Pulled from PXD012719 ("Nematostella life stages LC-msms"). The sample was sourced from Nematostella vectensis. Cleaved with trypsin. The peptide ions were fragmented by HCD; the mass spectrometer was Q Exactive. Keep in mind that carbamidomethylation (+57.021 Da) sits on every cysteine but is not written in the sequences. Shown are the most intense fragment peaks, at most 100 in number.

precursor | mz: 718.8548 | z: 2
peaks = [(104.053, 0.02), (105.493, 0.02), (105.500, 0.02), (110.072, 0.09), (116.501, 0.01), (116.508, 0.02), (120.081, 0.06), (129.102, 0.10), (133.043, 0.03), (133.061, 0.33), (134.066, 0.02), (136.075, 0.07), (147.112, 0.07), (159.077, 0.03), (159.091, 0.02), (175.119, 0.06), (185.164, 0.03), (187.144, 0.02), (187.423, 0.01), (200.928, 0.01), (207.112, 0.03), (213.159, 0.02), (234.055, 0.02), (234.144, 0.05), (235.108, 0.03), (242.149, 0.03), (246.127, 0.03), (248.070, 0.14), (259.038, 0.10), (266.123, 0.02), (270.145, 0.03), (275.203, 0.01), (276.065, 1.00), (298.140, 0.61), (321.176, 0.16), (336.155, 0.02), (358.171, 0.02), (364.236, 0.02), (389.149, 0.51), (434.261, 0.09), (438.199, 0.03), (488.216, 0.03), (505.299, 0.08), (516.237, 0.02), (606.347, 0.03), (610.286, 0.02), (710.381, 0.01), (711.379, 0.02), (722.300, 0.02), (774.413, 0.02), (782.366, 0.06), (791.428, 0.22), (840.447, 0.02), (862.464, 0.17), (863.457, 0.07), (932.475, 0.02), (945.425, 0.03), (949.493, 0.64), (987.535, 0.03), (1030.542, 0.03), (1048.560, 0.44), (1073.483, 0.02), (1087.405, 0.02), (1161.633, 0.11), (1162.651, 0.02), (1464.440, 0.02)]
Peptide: DCIVSAANTALSSK [99%]
PTMs: only the fixed ones; Elemental formula: C58H101N17O23S; Precursor error: -1.8 ppm; Share of listed intensity explained: 65%; Backbone bonds with an ion: 11 of 13; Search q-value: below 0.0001; Organism: Nematostella vectensis; Neutral mass: 1435.695 Da
Fragment ions: 129.102 -> y1-H2O, 133.043 -> imm. C(cam), 147.112 -> y1, 159.077 -> internal-SA, 185.164 -> internal-IV-CO, 213.159 -> internal-IV, 234.144 -> y2, 248.070 -> a2, 276.065 -> b2, 321.176 -> y3, 358.171 -> internal-AANT, 389.149 -> b3, 434.261 -> y4, 488.216 -> b4, 505.299 -> y5, 606.347 -> y6, 791.428 -> y8, 862.464 -> y9, 932.475 -> y10-NH3, 949.493 -> y10, 1030.542 -> y11-H2O, 1048.560 -> y11, 1161.633 -> y12